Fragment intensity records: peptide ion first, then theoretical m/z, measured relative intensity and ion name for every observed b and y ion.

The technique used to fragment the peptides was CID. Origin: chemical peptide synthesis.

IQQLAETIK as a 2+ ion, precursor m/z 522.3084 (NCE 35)
242.150	29	b2
260.197	1	y2
361.245	6	y3
370.208	10	b3
465.766	13	y8^2+
483.293	6	b4
490.287	9	y4
554.330	4	b5
561.324	15	y5
674.408	21	y6
683.372	3	b6
784.420	3	b7
802.467	100	y7
897.504	3	b8
930.525	2	y8

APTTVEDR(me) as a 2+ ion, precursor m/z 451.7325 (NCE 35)
169.097	11	b2
189.135	13	y1
266.640	3	y4^2+
270.145	11	b3
304.162	17	y2
317.164	6	y5^2+
367.688	20	y6^2+
371.193	9	b4
416.214	93	y7^2+
433.204	100	y3
470.261	14	b5
532.273	44	y4
599.304	7	b6
633.320	41	y5
714.330	6	b7
734.368	50	y6
831.421	1	y7

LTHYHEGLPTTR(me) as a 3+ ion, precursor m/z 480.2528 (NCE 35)
189.135	9	y1
215.139	3	b2
244.645	59	y4^2+
258.134	3	b4^2+
290.182	10	y2
301.187	11	y5^2+
326.664	5	b5^2+
329.698	3	y6^2+
352.198	8	b3
391.230	32	y3
394.219	9	y7^2+
419.696	25	b7^2+
462.749	46	y8^2+
476.238	3	b8^2+
488.283	100	y4
515.261	3	b4
524.764	5	b9^2+
544.280	19	y9^2+
575.288	3	b10^2+
601.367	4	y5
612.810	46	y10^2+
652.320	9	b5
658.388	13	y6
663.333	19	y11^2+
781.363	1	b6
787.431	2	y7
838.384	9	b7
924.490	1	y8
951.468	17	b8

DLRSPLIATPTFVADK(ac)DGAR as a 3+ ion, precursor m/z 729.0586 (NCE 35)
229.118	2	b2
246.156	14	y2
285.156	4	b5^2+
294.659	7	y5^2+
303.178	9	y3
341.698	1	b6^2+
352.172	8	y6^2+
385.219	7	b3
387.691	2	y7^2+
398.240	5	b7^2+
418.204	40	y4
433.758	18	b8^2+
437.225	11	y8^2+
472.251	7	b4
484.282	31	b9^2+
510.759	4	y9^2+
532.809	7	b10^2+
561.283	7	y10^2+
569.304	8	b5
583.332	16	b11^2+
588.310	18	y5
609.809	86	y11^2+
656.867	29	b12^2+
660.333	13	y12^2+
682.388	19	b6
695.852	29	y13^2+
703.337	46	y6
706.401	100	b13^2+
741.919	17	b14^2+
752.394	7	y14^2+
774.374	57	y7
795.472	28	b7
799.433	15	b15^2+
808.936	4	y15^2+
857.462	11	y16^2+
866.509	24	b8
873.442	47	y8
884.486	72	b16^2+
941.999	24	b17^2+
967.557	64	b9
970.510	82	b18^2+
979.029	22	y18^2+
1006.028	49	b19^2+
1020.511	18	y9
1064.610	7	b10
1121.559	11	y10
1165.658	3	b11
1218.611	33	y11
1312.726	2	b12
1390.696	3	y13
1411.794	5	b13

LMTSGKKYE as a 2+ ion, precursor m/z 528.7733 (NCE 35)
245.132	16	b2
284.160	2	y4^2+
309.668	1	b6^2+
311.124	13	y2
312.671	5	y5^2+
346.180	10	b3
356.187	6	y6^2+
373.715	2	b7^2+
406.711	90	y7^2+
433.212	3	b4
439.219	11	y3
455.247	21	b8^2+
472.231	49	y8^2+
490.233	6	b5
567.314	4	y4
618.328	5	b6
624.335	16	y5
711.367	38	y6
746.423	16	b7
812.415	100	y7
909.486	6	b8
943.455	4	y8

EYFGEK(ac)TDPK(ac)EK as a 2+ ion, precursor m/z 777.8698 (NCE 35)
276.155	3	y2
293.113	3	b2
440.182	4	b3
446.261	2	y3
465.251	1	y7^2+
497.203	2	b4
529.772	1	y8^2+
543.314	51	y4
555.243	1	b9^2+
558.283	6	y9^2+
626.246	8	b5
631.817	73	y10^2+
640.296	3	b10^2+
658.341	45	y5
704.817	2	b11^2+
713.348	15	y11^2+
759.388	100	y6
796.351	9	b6
897.399	11	b7
929.494	40	y7
1012.426	20	b8
1058.536	8	y8
1115.558	27	y9
1262.626	5	y10
1279.584	3	b10
1408.627	9	b11

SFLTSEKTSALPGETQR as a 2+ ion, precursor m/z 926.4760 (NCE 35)
348.192	2	b3
404.225	6	y3
449.239	2	b4
533.268	1	y4
590.289	4	y5
594.323	3	y11^2+
660.346	1	b13^2+
665.314	5	b6
687.342	100	y6
702.360	3	y13^2+
752.884	10	y14^2+
775.391	2	b15^2+
793.409	4	b7
800.426	27	y7
809.426	7	y15^2+
871.463	13	y8
882.960	3	y16^2+
894.457	18	b8
958.495	27	y9
981.489	4	b9
1052.526	7	b10
1059.543	39	y10
1165.610	32	b11
1187.638	20	y11
1262.663	1	b12
1316.680	5	y12
1403.713	7	y13
1448.727	5	b14
1504.760	3	y14

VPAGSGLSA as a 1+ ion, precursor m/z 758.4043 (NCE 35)
268.166	2	b3
325.187	5	b4
412.219	12	b5
434.225	3	y5
469.241	19	b6
491.246	20	y6
562.283	10	y7
582.325	100	b7
659.336	64	y8
669.357	59	b8

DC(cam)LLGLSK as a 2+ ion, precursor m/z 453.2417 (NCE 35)
147.113	1	y1
234.145	18	y2
259.171	9	y5^2+
276.065	47	b2
347.229	4	y3
389.149	30	b3
395.728	8	y7^2+
404.250	51	y4
502.233	18	b4
517.334	58	y5
559.254	3	b5
630.419	100	y6
672.339	13	b6
759.371	3	b7

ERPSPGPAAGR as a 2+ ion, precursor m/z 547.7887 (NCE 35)
175.119	2	y1
232.140	2	y2
286.151	26	b2
303.178	3	y3
313.174	4	y7^2+
361.185	1	b7^2+
383.204	1	b3
396.704	2	b8^2+
405.217	3	y9^2+
432.222	1	b9^2+
470.236	6	b4
471.267	6	y5
483.267	100	y10^2+
528.289	7	y6
624.310	3	b6
625.342	15	y7
712.374	3	y8
792.400	8	b8
809.426	81	y9
863.437	5	b9
920.458	7	b10

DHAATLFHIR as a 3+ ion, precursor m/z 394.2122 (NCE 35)
175.119	12	y1
213.135	33	y3^2+
248.611	2	b5^2+
253.093	53	b2
286.669	39	y4^2+
288.203	35	y2
324.130	11	b3
343.211	11	y5^2+
378.687	6	b7^2+
425.262	69	y3
429.253	18	y7^2+
447.217	14	b8^2+
464.772	100	y8^2+
496.215	13	b5
503.759	6	b9^2+
533.301	2	y9^2+
572.330	43	y4
609.299	17	b6
685.414	7	y5
756.367	7	b7
786.462	4	y6

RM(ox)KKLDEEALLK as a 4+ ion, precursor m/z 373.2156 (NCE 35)
147.113	31	y1
187.144	11	y3^2+
216.623	2	b3^2+
222.663	13	y4^2+
260.197	49	y2
263.486	25	b6^3+
280.671	2	b4^2+
287.184	2	y5^2+
304.144	1	b2
306.501	11	b7^3+
337.213	23	b5^2+
349.515	100	b8^3+
351.705	19	y6^2+
353.541	2	y9^3+
373.281	2	y3
394.726	38	b6^2+
396.240	8	y10^3+
409.219	1	y7^2+
410.889	10	b10^3+
432.239	1	b3
444.318	74	y4
445.251	21	y11^3+
448.583	3	b11^3+
459.247	29	b7^2+
523.769	44	b8^2+
559.287	46	b9^2+
560.334	30	b4
573.361	8	y5
615.829	21	b10^2+
702.403	2	y6

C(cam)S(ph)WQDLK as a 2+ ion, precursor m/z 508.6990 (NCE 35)
147.113	7	y1
252.145	2	y4^2+
260.197	100	y2
328.036	8	b2
345.184	3	y5^2+
375.224	33	y3
428.684	10	y6^2+
503.282	12	y4
514.116	3	b3
642.174	19	b4
689.362	24	y5
757.201	75	b5
856.360	3	y6
870.285	5	b6

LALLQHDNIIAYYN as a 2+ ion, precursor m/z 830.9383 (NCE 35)
296.124	40	y2
298.213	2	b3
459.187	30	y3
509.788	2	b9^2+
530.225	32	y4
539.355	2	b5
566.330	3	b10^2+
601.848	23	b11^2+
625.794	3	y10^2+
643.309	31	y5
676.414	2	b6
682.336	5	y11^2+
683.380	100	b12^2+
756.393	20	y6
764.912	80	b13^2+
774.396	3	y13^2+
791.441	3	b7
905.484	5	b8
1018.568	38	b9
1122.521	1	y9
1131.652	80	b10
1202.689	72	b11
1250.580	2	y10
1365.753	72	b12